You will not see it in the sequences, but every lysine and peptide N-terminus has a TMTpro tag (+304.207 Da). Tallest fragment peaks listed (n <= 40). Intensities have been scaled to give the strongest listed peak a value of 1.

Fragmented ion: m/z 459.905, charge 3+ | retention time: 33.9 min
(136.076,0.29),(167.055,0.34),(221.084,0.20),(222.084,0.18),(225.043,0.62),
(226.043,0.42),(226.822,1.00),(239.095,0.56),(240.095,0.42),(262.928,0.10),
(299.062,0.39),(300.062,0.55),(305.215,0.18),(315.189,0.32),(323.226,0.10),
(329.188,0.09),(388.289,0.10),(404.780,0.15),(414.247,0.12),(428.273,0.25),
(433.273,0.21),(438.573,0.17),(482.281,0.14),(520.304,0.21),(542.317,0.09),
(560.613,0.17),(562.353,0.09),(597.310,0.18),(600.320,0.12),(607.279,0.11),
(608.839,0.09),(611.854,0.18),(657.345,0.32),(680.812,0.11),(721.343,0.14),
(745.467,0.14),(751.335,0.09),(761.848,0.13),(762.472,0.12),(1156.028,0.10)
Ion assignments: 721.343 [y_6] | 433.273 [b_1 +Q] | 520.304 [b_2 +S] | 329.188 [b_3^2 +H] | 414.247 [y_4-CH4SO] | 657.345 [y_6-CH4SO] | 438.573 [prec-CH4SO^3] | 305.215 [intact tag]
Candidate peptides:
- QSHGWM(ox)GVR: probable
Molecular formula: C53[13C]7H93N17[15N]2O16S
Calculated mass: 1376.6944 Da
Intensity explained: 16%
Backbone bonds with an ion: 3 of 8
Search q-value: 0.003
Source protein: Nicotinate-nucleotide adenylyltransferase (Bd2547, Q6MK64)
Organism: Bdellovibrio bacteriovorus
Neutral mass: 1376.693 Da

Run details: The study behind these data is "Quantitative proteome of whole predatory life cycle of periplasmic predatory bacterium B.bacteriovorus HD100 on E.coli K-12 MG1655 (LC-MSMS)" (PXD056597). Sample: Bdellovibrio bacteriovorus HD100. Sample details: strain: HD100 and K-12 MG1655; material: cell pellet; genotype: wild type; medium: Ca/HEPES buffer. The sample was digested using trypsin. The spectra were recorded on Orbitrap Fusion Lumos.